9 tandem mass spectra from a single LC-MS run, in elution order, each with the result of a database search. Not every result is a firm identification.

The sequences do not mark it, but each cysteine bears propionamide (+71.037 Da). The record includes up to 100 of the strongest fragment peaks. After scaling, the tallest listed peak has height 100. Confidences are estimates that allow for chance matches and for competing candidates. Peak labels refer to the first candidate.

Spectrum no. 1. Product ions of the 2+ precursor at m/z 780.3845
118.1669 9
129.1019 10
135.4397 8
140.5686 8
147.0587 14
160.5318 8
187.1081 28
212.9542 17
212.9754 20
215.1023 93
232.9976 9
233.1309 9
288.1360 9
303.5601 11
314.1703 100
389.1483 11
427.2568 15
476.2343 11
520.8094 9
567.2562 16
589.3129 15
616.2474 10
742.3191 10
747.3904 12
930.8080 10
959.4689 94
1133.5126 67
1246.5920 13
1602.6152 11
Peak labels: 476.23 y4, 589.31 y5, 747.39 y7, 959.47 y9, 1133.51 y10, 567.26 y10²⁺, 1246.59 y11, 215.10 b2, 314.17 b3, 427.26 b4, 129.10 y1-H2O, 187.11 a2, 288.14 int(IC)
Proposed sequence: DVVICPDASLE[Methyl]DAK [75%] / DVVICPDASLED[Methyl]AK [10%]
The doubt is over which residue is modified.
Taxon: Bos taurus

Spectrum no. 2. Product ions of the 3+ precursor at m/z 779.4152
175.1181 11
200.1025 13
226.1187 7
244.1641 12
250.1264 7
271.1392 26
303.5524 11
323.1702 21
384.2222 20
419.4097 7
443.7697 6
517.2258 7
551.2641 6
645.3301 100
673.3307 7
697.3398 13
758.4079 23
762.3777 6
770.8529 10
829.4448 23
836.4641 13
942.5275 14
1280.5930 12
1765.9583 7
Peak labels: 175.12 y1, 645.33 y6, 323.17 y6²⁺, 758.41 y7, 829.44 y8, 942.53 y9, 200.10 b2, 271.14 b3, 384.22 b4, 1280.59 b12, 226.12 int(PQ)
Proposed sequence: AQALPQTPENTELLAIPGSQTR isolated at M+1 [90%]
Matched intensity: 71%
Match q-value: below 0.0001
Taxon: Bos taurus

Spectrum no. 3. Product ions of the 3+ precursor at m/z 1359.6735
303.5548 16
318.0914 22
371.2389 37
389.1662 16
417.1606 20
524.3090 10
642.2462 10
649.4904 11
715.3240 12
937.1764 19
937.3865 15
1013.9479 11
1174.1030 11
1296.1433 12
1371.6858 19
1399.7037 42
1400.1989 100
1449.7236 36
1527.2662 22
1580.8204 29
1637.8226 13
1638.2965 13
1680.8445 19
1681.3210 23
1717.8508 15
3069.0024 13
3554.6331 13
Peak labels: 371.24 y3, 1580.82 y16, 1371.69 y27²⁺, 1400.20 y28²⁺, 1449.72 y29²⁺, 1637.82 y32²⁺, 1681.32 y33²⁺, 318.09 b3, 417.16 b4, 715.32 b7, 389.17 a4
Proposed sequence: SDDVINASGYRVGPAEVEN[Deamidated]ALAEHPAVAESAVVSSPDPVR isolated at M+1 [35%] / SDDVINASGYRVGPAEVENALAEHPAVAESAVVSSPDPVR isolated at M+2 [25%]
Deamidation and a 13C precursor both add about 1 Da.

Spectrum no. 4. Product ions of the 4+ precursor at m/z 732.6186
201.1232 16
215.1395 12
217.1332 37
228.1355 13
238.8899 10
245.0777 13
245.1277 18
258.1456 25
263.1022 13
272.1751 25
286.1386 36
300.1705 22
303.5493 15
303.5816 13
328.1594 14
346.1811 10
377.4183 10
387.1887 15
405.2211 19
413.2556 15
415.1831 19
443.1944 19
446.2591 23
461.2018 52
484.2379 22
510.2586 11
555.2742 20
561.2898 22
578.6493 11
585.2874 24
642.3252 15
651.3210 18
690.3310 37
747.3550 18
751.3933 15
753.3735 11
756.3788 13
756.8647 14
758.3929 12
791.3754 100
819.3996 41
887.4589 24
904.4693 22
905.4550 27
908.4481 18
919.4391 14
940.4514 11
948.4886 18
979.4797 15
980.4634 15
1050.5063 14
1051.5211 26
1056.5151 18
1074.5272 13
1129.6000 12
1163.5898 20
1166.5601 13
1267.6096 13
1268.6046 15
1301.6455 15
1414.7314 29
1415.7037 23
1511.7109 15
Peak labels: 446.26 y4, 561.29 y5, 690.33 y6, 791.38 y7, 904.47 y8, 1051.52 y9, 1166.56 y10, 1267.61 y11, 1511.71 y13, 756.38 y13²⁺, 286.14 b3, 415.18 b4, 819.40 b8, 1074.53 b11, 1301.65 b13, 651.32 b13²⁺, 1414.73 b14, 387.19 y7-H2O²⁺, 747.36 y13-H2O²⁺, 1056.52 b11-H2O, 642.33 b13-H2O²⁺, 258.15 a3, 215.14 int(TI), 217.13 int(PF-CO), 228.14 int(IN), 245.08 int(ED), 245.13 int(PF), 263.10 int(DF), 405.22 int(PGHI), 461.20 int(PFTD), 1268.60 y11 13C
Proposed sequence: DGIEPGHIPGTINIPFTDFLTEDGLEK isolated at M+2 [99%]
Matched intensity: 59%
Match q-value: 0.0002
Taxon: Bos taurus

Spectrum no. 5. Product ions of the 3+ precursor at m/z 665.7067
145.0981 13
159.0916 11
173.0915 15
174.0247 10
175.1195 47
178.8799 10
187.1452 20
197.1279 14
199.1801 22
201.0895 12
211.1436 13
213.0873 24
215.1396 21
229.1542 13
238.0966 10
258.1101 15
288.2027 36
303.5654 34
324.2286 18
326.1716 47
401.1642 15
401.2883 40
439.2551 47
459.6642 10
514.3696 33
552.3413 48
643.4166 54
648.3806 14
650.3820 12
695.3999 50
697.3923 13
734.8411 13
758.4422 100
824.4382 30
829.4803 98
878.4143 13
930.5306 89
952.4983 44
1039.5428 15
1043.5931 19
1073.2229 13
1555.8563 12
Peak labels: 175.12 y1, 288.20 y2, 401.29 y3, 514.37 y4, 643.42 y5, 758.44 y6, 829.48 y7, 930.53 y8, 213.09 b2, 326.17 b3, 439.26 b4, 552.34 b5, 695.40 b6, 824.44 b7, 952.50 b8, 145.10 int(TA-CO), 173.09 int(TA), 187.15 int(LT-CO), 197.13 int(LT-H2O), 211.14 int(PL), 215.14 int(LT), 258.11 int(EQ), 324.23 int(PLL), 401.16 int(E[Methyl]EQ)
Proposed sequence: DPLLLE[Methyl]EQLTADEILIR [75%] / DPLLLEE[Methyl]QLTADEILIR [15%]
The doubt is over which residue is modified.
Taxon: Bos taurus

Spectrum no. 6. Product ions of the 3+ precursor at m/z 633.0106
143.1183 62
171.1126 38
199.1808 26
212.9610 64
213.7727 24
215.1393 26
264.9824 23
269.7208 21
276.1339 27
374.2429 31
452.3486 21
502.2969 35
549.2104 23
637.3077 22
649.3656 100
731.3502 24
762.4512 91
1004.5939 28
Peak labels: 374.24 y3, 502.30 y4, 649.37 y5, 762.45 y6, 171.11 b2, 143.12 a2, 215.14 int(TI), 276.13 int(FQ)
Proposed sequence: GLGTFDSTIEIIFQNLK isolated at M+1 [90%]
Matched intensity: 60%
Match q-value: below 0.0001

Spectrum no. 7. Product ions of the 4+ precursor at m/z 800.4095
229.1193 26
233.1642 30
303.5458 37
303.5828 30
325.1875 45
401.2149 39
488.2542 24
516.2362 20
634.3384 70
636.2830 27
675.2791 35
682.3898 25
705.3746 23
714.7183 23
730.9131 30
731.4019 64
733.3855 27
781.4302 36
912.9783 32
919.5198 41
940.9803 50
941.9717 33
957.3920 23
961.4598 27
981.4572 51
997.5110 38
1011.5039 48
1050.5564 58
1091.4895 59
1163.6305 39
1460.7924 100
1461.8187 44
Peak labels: 1050.56 y8, 1163.63 y9, 682.39 y11²⁺, 1460.79 y12, 730.91 y12²⁺, 781.43 y13²⁺, 940.98 y16²⁺, 997.51 y17²⁺, 1091.49 b10
Proposed sequence: SELSGNFEQVILGMMTPTVLYDVQELRK isolated at M+1 [85%]
Matched intensity: 35%
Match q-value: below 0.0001
Taxon: Bos taurus

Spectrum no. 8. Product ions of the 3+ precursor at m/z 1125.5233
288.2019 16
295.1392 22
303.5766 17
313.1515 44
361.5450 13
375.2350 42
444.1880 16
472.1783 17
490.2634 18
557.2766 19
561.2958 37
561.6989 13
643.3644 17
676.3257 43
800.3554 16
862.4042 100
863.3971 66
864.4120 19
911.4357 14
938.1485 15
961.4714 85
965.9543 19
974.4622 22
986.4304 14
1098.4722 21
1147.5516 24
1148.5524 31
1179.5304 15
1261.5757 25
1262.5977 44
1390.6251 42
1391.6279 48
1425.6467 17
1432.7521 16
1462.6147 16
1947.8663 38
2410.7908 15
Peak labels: 288.20 y2, 375.24 y3, 490.26 y4, 561.30 y5, 676.33 y6, 862.40 y7, 961.47 y8, 1147.55 y9, 1262.60 y10, 1391.63 y11, 1947.87 y16, 974.46 y16²⁺, 1098.47 b10, 1425.65 b13, 1179.53 b11-H2O, 295.14 int(PSQ-H2O), 313.15 int(PSQ), 444.19 int(PSQM), 557.28 int(PSQML), 1148.55 y9 13C
Proposed sequence: FSGTNVETDFVEVPSQMLEN[Deamidated]WVWDADSLR isolated at M+2 [75%] / FSGTNVETDFVEVPSQ[Deamidated]MLENWVWDADSLR isolated at M+2 [10%]
Taxon: Bos taurus

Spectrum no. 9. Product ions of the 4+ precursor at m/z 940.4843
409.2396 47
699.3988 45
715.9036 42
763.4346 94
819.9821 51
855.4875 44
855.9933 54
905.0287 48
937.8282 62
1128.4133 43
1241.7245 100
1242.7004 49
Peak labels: 409.24 y3, 1241.72 y11, 699.40 y13²⁺, 763.43 y15²⁺, 819.98 y16²⁺, 855.49 y17²⁺, 905.03 y18²⁺, 855.99 y17²⁺ 13C
Proposed sequence: MDGASGGLGSGDNAPTTEALFVALGAGVTALSHPLLYVK isolated at M+1 [55%]

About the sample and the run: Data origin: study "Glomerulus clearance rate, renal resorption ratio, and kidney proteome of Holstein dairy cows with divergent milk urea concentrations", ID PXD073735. Biological source: Bos taurus. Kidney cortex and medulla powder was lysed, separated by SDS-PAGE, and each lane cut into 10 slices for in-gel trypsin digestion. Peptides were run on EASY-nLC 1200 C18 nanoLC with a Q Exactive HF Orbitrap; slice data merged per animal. The sample: strain: German Holstein; material: kidney cortex and medulla; medium: total mixed ration, 15% crude protein. Cleaved with trypsin. Spectra were acquired on Q Exactive HF.